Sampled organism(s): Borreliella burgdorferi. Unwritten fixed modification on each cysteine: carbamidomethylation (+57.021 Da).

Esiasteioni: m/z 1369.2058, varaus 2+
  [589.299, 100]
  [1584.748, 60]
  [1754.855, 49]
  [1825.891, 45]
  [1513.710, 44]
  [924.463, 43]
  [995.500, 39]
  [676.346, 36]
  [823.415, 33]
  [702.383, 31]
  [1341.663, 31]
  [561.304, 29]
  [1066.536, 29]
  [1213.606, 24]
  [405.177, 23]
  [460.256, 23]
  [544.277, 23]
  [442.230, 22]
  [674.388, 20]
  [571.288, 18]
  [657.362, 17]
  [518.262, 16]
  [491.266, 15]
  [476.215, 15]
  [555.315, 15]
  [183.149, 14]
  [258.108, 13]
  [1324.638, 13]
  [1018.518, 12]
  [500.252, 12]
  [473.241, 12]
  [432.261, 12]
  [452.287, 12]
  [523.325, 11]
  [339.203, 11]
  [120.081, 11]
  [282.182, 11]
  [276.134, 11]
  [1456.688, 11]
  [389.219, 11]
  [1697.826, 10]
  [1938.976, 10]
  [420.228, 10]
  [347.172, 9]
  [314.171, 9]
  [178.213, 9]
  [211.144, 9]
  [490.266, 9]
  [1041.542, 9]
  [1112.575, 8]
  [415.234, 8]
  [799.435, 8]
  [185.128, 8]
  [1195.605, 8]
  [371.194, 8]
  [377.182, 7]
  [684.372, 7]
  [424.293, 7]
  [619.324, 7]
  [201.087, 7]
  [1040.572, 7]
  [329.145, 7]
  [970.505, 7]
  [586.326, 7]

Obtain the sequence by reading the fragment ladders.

Neutral mass 2736.397 Da (precursor m/z 1369.2058, 2+).

y-ion series, C-terminus onward, starting at 19.018 (water plus a proton):
y? 420.228: +401.210 = a gap of unknown composition
y? 491.266: +71.038 = A
y? 619.324: +128.058 = Q
y? 676.346: +57.022 = G
y? 823.415: +147.069 = F
y? 924.463: +101.048 = T
y? 995.500: +71.037 = A
y? 1066.536: +71.036 = A
y? 1213.606: +147.070 = F
y? 1341.663: +128.057 = Q
y? 1456.688: +115.025 = D
y? 1513.710: +57.022 = G
y? 1584.748: +71.038 = A
y? 1697.826: +113.078 = L/I
y? 1754.855: +57.029 = G
y? 1825.891: +71.036 = A
y? 1938.976: +113.085 = L/I
From the last y ion to the whole peptide (MH+): 798.43 = a gap of unknown composition

b ions, from the N-terminus, starting at a proton (1.007):
b2 185.128: +184.121 = a gap (could be A + L/I, in either order)
b4 389.219: +204.091 = a gap (could be F + G, in either order)
b5 460.256: +71.037 = A
b6 589.299: +129.043 = E
b7 702.383: +113.084 = L/I
b8 799.435: +97.052 = P
b? 1040.572: +241.137 = a gap (could be L/I + Q, in either order)

Together the steps give [184.121][204.091]AELPLAGLAGDQFAATFGQA[401.210], with each open stretch written as its mass. Leu and Ile weigh the same, so both are written L.

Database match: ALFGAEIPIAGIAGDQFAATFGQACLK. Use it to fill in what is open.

184.121 = AL (calculated 184.121)
204.091 = FG (calculated 204.090)
401.210 = C[+57.0215]LK (calculated 401.210)
The whole peptide comes to 2736.395 Da, against 2736.397 measured.

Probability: 99%
Fragment matches: 120.081: Imm-F, 183.149: int(IP-CO), 185.128: b(2), 201.087: int(AE), 211.144: int(IP), 258.108: int(GAE), 276.134: int(QF), 282.182: int(PIA), 314.171: int(AEI), 339.203: int(PIAG), 347.172: int(QFA), 371.194: int(GAEI), 377.182: int(ATFG), 389.219: b(4), 405.177: int(FGAE), 420.228: y(3), 432.261: a(5), 452.287: int(PIAGI), 460.256: b(5), 491.266: y(4), 523.325: int(PIAGIA), 561.304: a(6), 571.288: b(6)-H2O, 589.299: b(6), 619.324: y(5), 674.388: a(7), 676.346: y(6), 684.372: b(7)-H2O, 702.383: b(7), 799.435: b(8), 823.415: y(7), 924.463: y(8), 995.500: y(9), 1018.518: y(20)++, 1040.572: b(11), 1066.536: y(10), 1195.605: y(11)-H2O, 1213.606: y(11), 1324.638: y(12)-NH3, 1341.663: y(12), 1456.688: y(13), 1513.710: y(14), 1584.748: y(15), 1697.826: y(16), 1754.855: y(17), 1825.891: y(18), 1938.976: y(19)